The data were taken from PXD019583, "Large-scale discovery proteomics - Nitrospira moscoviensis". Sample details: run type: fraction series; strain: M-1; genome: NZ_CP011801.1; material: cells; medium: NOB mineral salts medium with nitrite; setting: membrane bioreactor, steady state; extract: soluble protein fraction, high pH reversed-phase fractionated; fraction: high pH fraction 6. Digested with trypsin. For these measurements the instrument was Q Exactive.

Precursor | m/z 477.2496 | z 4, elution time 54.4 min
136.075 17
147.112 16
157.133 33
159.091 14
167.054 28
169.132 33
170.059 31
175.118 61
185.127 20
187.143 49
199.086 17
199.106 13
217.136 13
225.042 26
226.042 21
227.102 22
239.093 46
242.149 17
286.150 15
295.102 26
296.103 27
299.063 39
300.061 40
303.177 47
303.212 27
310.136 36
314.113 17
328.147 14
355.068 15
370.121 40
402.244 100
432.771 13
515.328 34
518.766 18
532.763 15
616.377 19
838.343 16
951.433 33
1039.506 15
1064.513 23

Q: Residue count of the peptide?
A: The peptide is 16 residues long.

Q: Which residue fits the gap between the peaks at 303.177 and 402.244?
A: Spacing 99.067 -> valine (V), residue mass 99.068.

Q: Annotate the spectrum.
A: 175.118 (y(1)); 303.177 (y(2)); 402.244 (y(3)); 515.328 (y(4)); 616.377 (y(5)); 185.127 (b(2)); 951.433 (b(8)); 1064.513 (b(9)); 532.763 (b(9)^2); 286.150 (y(2)-NH3); 157.133 (a(2)); 310.136 (internal-PET-H2O); 328.147 (internal-PET)

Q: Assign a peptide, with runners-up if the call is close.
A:
- LAETHHFDLPETLVQR (high)

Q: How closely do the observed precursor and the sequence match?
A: Referenced to the computed m/z of 477.2509, the error is -2.7 ppm.

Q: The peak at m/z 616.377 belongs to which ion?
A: m/z 616.377 is labelled y(5), which refers to the last 5 residues (TLVQR), charge 1+.

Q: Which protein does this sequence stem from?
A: Trigger factor (tig, A0A0K2G6S9), residues 304 to 319.